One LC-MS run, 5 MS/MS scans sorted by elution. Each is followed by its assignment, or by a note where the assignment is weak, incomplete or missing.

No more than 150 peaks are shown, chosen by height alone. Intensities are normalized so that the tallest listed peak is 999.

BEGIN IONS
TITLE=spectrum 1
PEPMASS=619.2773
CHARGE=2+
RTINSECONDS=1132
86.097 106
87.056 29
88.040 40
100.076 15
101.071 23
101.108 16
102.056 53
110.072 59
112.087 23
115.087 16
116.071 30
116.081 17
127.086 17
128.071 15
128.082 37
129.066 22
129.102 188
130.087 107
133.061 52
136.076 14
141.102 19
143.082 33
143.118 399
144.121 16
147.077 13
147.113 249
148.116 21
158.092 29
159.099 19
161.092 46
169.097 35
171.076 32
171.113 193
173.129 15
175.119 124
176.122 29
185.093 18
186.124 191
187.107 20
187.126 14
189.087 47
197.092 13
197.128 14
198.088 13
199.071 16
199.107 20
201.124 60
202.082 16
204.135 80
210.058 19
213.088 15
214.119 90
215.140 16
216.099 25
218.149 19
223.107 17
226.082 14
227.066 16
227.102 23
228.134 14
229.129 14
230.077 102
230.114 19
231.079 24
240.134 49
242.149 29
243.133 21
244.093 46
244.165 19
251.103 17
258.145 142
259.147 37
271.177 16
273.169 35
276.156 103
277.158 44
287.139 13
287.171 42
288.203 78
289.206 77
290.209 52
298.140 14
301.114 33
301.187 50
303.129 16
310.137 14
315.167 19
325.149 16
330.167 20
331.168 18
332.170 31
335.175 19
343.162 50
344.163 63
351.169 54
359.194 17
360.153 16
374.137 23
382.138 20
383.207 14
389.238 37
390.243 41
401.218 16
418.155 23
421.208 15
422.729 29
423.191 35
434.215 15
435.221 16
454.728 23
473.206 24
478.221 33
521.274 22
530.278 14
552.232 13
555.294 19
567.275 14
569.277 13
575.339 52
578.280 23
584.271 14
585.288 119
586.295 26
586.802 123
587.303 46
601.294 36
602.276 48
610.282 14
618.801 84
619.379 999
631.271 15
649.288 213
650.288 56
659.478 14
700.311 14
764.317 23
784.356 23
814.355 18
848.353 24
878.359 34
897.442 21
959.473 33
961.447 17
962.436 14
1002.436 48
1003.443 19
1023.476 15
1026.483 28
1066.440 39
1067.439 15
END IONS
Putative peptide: AVSTNDPEM[Oxidation]EK via the M+1 peak, probability 98%
Explained intensity: 35%
From protein: Uncharacterized protein F54F2.9 (F54F2.9, P34454)
Labelled peaks:
- y(1), 147.113
- y(2), 276.156
- y(3), 423.191
- y(4), 552.232
- y(5), 649.288
- y(5)^2, 325.149
- y(6), 764.317
- y(7), 878.359
- y(9), 1066.440
- b(2), 171.113
- b(3), 258.145
- b(4), 359.194
- b(8), 814.355
- y(1)-18, 129.102
- y(1)-17, 130.087
- y(5)-64, 585.288
- y(5)-18, 631.271
- y(6)-64, 700.311
- y(9)-64, 1002.436
- b(3)-18, 240.134
- a(2), 143.118
- internal STN, 303.129
- internal PEM[Oxidation], 374.137
- internal STND, 418.155
- immonium N, 87.056
- immonium D, 88.040
- immonium K, 101.108
- immonium E, 102.056
- a(2) isotope, 144.121
- y(1) isotope, 148.116
- b(3) isotope, 259.147
- y(2) isotope, 277.158
- y(5)-64 isotope, 586.295
- y(5) isotope, 650.288
- y(9)-64 isotope, 1003.443
- y(9) isotope, 1067.439

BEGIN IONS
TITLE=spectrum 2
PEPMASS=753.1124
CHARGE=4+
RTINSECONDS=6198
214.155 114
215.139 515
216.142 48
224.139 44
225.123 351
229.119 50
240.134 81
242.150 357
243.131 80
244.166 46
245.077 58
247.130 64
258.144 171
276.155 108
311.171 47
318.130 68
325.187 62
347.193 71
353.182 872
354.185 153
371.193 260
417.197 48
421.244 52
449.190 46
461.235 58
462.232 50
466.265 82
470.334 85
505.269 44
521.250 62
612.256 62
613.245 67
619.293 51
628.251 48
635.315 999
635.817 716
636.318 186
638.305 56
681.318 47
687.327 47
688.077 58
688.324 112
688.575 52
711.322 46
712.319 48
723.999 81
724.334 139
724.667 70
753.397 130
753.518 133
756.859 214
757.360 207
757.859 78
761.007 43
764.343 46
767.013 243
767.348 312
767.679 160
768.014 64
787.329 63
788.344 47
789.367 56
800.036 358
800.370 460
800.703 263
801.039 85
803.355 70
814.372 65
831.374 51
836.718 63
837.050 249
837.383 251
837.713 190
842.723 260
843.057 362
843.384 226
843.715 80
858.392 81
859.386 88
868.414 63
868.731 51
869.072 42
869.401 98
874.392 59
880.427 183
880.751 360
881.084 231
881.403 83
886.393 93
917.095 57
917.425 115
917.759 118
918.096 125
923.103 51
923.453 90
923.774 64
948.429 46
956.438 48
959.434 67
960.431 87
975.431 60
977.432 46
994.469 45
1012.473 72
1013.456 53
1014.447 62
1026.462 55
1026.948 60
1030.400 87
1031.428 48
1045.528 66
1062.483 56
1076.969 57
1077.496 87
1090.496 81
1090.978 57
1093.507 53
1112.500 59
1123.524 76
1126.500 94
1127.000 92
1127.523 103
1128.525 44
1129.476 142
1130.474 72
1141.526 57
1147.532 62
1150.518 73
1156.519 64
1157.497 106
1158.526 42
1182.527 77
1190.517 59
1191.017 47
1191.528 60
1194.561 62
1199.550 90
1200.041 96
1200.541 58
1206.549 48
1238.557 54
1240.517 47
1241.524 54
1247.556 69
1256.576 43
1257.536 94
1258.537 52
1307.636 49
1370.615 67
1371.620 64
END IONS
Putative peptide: ELQLQVEEEQRN[Deamidated]GADTREQFFNAEK, probability 95%
Explained intensity: 53%
From protein: Myosin-4 (unc-54, P02566)
Labelled peaks:
- y(2), 276.155
- y(3), 347.193
- y(4), 461.235
- y(8), 1012.473
- y(10)^2, 635.315
- y(13)^2, 756.859
- y(14)^2, 814.372
- y(18)^3, 723.999
- y(19)^3, 767.013
- y(20)^2, 1199.550
- y(20)^3, 800.036
- y(21)^3, 842.723
- y(23)^3, 923.103
- b(2), 243.131
- b(3), 371.193
- y(2)-18, 258.144
- y(8)-18, 994.469
- b(2)-18, 225.123
- b(3)-18, 353.182
- b(4)-18, 466.265
- a(2), 215.139
- internal LQ-28, 214.155
- internal VE, 229.119
- internal LQ, 242.150
- a(2) isotope, 216.142
- b(3)-18 isotope, 354.185
- y(10)^2 isotope, 635.817
- y(10)^2 2nd isotope, 636.318
- y(18)^3 isotope, 724.334
- y(18)^3 2nd isotope, 724.667
- y(13)^2 isotope, 757.360
- y(13)^2 2nd isotope, 757.859
- y(19)^3 isotope, 767.348
- y(19)^3 2nd isotope, 767.679
- y(19)^3 3rd isotope, 768.014
- y(20)^3 isotope, 800.370
- y(20)^3 2nd isotope, 800.703
- y(20)^3 3rd isotope, 801.039
- y(21)^3 isotope, 843.057
- y(21)^3 2nd isotope, 843.384
- y(21)^3 3rd isotope, 843.715
- y(20)^2 isotope, 1200.041
- y(20)^2 2nd isotope, 1200.541

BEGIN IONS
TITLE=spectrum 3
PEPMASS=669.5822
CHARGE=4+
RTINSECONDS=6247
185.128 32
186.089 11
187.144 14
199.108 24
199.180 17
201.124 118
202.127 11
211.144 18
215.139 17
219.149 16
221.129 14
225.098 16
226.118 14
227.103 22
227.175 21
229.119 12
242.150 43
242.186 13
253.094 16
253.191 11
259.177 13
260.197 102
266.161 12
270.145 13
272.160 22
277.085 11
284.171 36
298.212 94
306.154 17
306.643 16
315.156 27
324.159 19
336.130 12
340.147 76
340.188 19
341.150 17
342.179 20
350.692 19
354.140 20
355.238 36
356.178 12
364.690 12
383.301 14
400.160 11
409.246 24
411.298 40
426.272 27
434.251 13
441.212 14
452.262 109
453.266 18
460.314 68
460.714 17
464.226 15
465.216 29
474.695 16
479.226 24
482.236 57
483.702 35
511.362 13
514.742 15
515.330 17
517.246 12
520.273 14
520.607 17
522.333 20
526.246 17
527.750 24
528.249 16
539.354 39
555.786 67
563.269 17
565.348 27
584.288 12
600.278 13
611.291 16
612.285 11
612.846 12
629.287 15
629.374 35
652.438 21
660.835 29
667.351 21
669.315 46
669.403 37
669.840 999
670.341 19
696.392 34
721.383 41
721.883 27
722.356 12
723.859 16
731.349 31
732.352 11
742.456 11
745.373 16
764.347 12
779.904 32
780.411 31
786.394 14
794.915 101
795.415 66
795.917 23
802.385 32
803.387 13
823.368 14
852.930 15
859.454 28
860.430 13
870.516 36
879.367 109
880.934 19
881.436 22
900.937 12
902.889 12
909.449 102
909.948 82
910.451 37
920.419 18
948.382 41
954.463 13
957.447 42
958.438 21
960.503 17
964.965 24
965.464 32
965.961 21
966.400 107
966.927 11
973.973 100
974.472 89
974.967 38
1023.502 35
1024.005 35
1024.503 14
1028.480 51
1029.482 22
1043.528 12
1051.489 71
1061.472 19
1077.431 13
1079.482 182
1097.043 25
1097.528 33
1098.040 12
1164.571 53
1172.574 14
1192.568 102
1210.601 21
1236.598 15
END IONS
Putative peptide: TVAPDARQYPEPIEM[Oxidation]TYMLPAHK via the M+1 peak, probability 80%; else TVAPDARQYPEP[Oxidation]IEMTYMLPAHK via the M+1 peak, probability 5%; else anything else, probability 15%
From protein: Vitellogenin-6 (vit-6, P18948)
Labelled peaks under the best match:
- y(2), 284.171
- y(4), 452.262
- y(5), 565.348
- y(6), 696.392
- y(7), 859.454
- y(8), 960.503
- y(10), 1236.598
- y(12)^2, 723.859
- b(2), 201.124
- b(3), 272.160
- y(2)-18, 266.161
- y(4)-18, 434.251
- y(6)-17^2, 340.188
- y(10)-64, 1172.574
- y(15)-18^2, 909.449
- y(16)-17^2, 973.973
- b(11)-18, 1210.601
- b(2) isotope, 202.127
- y(4) isotope, 453.266
- y(15)-18^2 isotope, 909.948
- y(15)-18^2 2nd isotope, 910.451
- y(16)-17^2 isotope, 974.472
- y(16)-17^2 2nd isotope, 974.967

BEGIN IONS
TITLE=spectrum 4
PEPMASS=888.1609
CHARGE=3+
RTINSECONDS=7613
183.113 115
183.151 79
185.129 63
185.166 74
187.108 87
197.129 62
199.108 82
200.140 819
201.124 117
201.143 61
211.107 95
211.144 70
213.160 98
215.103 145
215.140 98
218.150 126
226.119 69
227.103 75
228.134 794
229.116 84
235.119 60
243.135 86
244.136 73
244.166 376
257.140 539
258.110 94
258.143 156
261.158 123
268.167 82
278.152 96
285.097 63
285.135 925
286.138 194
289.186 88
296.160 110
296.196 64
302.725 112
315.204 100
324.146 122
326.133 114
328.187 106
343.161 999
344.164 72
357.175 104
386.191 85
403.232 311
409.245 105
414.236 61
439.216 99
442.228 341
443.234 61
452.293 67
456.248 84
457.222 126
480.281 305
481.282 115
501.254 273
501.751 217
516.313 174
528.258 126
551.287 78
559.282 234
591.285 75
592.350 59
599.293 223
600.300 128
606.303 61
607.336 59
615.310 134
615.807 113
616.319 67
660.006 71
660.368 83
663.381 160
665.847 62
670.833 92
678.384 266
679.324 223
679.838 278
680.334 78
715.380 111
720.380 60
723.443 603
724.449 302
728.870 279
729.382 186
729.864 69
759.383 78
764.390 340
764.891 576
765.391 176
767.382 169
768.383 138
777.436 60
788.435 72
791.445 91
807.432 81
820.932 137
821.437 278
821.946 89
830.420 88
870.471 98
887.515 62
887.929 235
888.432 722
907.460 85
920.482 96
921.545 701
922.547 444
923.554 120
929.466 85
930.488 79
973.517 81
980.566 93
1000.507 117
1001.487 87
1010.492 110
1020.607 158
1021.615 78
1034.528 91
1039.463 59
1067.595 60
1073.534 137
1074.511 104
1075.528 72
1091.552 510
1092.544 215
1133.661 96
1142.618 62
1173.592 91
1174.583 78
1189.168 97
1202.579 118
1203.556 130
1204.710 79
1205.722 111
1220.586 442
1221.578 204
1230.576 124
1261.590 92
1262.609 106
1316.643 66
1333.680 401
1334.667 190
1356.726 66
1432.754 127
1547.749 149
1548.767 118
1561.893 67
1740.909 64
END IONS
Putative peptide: HFTAAAPAPHVEQVALVPTPPTLAPK via the M+2 peak, probability 99%
Explained intensity: 41%
From protein: Protein transport protein sec16 (sec-16a.2, H2KZQ8)
Labelled peaks:
- y(2), 244.166
- y(3), 315.204
- y(7), 723.443
- y(9), 921.545
- y(10), 1020.607
- y(12), 1204.710
- b(2), 285.135
- b(4), 457.222
- b(4)^2, 229.116
- b(5), 528.258
- b(6), 599.293
- b(8), 767.382
- b(10), 1001.487
- b(10)^2, 501.254
- b(12)^2, 615.310
- b(13)^2, 679.324
- b(14)^2, 728.870
- b(15)^2, 764.390
- b(16)^2, 820.932
- b(17)^2, 870.471
- b(4)-18, 439.216
- b(12)-18^2, 606.303
- b(13)-17^2, 670.833
- a(2), 257.140
- internal PTP-18, 278.152
- internal PTP, 296.160
- internal VEQ, 357.175
- internal PPTL, 409.245
- internal VEQV, 456.248
- internal PPTLA, 480.281
- internal PHVEQ, 591.285
- a(2) isotope, 258.143
- b(2) isotope, 286.138
- internal PPTLA isotope, 481.282
- b(10)^2 isotope, 501.751
- b(6) isotope, 600.300
- b(12)^2 isotope, 615.807
- y(7) isotope, 724.449
- b(15)^2 isotope, 764.891
- b(15)^2 2nd isotope, 765.391
- b(8) isotope, 768.383
- b(16)^2 isotope, 821.437
- b(16)^2 2nd isotope, 821.946
- y(9) isotope, 922.547
- y(9) 2nd isotope, 923.554
- y(10) isotope, 1021.615
- y(12) isotope, 1205.722

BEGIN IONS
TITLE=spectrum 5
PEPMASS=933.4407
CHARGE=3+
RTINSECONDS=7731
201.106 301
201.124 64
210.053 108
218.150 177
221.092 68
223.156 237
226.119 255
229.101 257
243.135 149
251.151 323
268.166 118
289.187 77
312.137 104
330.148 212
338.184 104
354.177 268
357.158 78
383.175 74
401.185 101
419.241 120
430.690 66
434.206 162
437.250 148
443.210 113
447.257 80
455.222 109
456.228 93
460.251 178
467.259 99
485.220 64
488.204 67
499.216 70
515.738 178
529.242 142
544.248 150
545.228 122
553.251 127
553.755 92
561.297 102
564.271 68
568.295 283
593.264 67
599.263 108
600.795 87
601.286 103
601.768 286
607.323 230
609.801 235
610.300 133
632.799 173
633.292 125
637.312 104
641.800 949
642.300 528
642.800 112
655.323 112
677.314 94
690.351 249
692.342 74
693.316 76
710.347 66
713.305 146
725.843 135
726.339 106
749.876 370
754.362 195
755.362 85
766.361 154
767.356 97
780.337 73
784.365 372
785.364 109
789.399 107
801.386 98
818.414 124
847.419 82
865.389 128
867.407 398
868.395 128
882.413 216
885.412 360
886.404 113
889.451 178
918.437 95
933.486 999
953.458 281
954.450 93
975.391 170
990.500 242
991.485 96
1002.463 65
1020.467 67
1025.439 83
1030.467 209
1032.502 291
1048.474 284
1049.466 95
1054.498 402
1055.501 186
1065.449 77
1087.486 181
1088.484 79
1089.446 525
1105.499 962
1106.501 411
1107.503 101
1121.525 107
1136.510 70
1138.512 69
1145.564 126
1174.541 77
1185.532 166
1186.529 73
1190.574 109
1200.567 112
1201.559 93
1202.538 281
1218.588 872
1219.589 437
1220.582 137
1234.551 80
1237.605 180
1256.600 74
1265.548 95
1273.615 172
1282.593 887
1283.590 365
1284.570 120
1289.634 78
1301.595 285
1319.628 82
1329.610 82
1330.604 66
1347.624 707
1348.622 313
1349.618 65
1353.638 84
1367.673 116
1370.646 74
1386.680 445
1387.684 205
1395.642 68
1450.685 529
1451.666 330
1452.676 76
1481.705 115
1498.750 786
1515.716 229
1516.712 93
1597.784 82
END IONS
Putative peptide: HISVMSETYGLEPAPMTAQM[Oxidation]FGNAAK via the M+1 peak, probability 99%
Explained intensity: 64%
From protein: Non-specific lipid-transfer protein-like 2 (daf-22, G5EDP2)
Labelled peaks:
- y(2), 218.150
- y(3), 289.187
- y(5), 460.251
- y(6), 607.323
- y(7), 754.362
- y(8), 882.413
- y(9), 953.458
- y(10), 1054.498
- y(11), 1185.532
- y(11)^2, 593.264
- y(12), 1282.593
- y(12)^2, 641.800
- y(13), 1353.638
- y(13)^2, 677.314
- y(14), 1450.685
- y(14)^2, 725.843
- b(2), 251.151
- b(3), 338.184
- b(4), 437.250
- b(5), 568.295
- b(6), 655.323
- b(7), 784.365
- b(8), 885.412
- b(8)^2, 443.210
- b(9), 1048.474
- b(10), 1105.499
- b(10)^2, 553.251
- b(11), 1218.588
- b(11)^2, 609.801
- b(12), 1347.624
- b(14), 1515.716
- y(2)-17, 201.124
- y(8)-64, 818.414
- y(8)-17, 865.389
- y(9)-64, 889.451
- y(10)-64, 990.500
- y(12)-17, 1265.548
- y(12)-18^2, 632.799
- y(12)-17^2, 633.292
- y(13)-64, 1289.634
- y(14)-64, 1386.680
- b(4)-18, 419.241
- b(6)-18, 637.312
- b(7)-18, 766.361
- b(8)-18, 867.407
- b(8)-18^2, 434.206
- b(9)-18, 1030.467
- b(9)-18^2, 515.738
- b(10)-18, 1087.486
- b(10)-18^2, 544.248
- b(11)-18, 1200.567
- b(11)-18^2, 600.795
- b(12)-18, 1329.610
- a(2), 223.156
- a(12), 1319.628
- internal PM-28, 201.106
- internal YG, 221.092
- internal PM, 229.101
- internal LE, 243.135
- internal PMT-18, 312.137
- internal PMT, 330.148
- internal APMT, 401.185
- internal PMTAQ, 529.242
- b(10)^2 isotope, 553.755
- b(11)^2 isotope, 610.300
- y(12)^2 isotope, 642.300
- y(12)^2 2nd isotope, 642.800
- y(14)^2 isotope, 726.339
- y(7) isotope, 755.362
- b(7) isotope, 785.364
- y(10) isotope, 1055.501
- b(10)-18 isotope, 1088.484
- b(10) isotope, 1106.501
- b(10) 2nd isotope, 1107.503
- y(11) isotope, 1186.529
- b(11) isotope, 1219.589
- y(12) isotope, 1283.590
- b(12)-18 isotope, 1330.604
- b(12) isotope, 1348.622
- b(12) 2nd isotope, 1349.618
- y(14)-64 isotope, 1387.684
- b(14) isotope, 1516.712

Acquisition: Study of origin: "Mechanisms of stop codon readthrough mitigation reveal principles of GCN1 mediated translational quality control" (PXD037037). The study covers Caenorhabditis elegans and Homo sapiens. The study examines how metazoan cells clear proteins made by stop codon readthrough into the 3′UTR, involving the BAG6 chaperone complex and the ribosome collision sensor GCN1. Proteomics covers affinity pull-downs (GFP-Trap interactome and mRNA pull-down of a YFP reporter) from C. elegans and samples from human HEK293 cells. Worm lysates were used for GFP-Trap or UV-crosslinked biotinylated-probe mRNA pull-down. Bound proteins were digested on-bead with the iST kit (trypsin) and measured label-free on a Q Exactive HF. Proteolysis: trypsin. Instrument = Q Exactive HF; fragmentation = HCD.